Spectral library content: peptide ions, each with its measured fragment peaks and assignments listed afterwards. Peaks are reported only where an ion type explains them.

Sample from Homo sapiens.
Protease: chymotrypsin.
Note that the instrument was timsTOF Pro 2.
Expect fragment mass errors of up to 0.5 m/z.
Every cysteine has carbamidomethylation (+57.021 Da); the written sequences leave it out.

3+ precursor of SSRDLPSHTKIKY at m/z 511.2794
372.22 | 8 = b7(2+)
446.23 | 27 = b4
505.30 | 100 = parent-H2O(3+)
551.38 | 25 = y4
555.31 | 21 = b10(2+)
559.31 | 28 = b5
611.85 | 37 = b11(2+)
635.41 | 10 = y5-NH3
652.43 | 44 = y5
653.41 | 9 = y5+i
656.33 | 15 = b6
675.90 | 62 = b12(2+)
743.38 | 54 = b7
744.37 | 21 = b7+i
Est. probability: 99%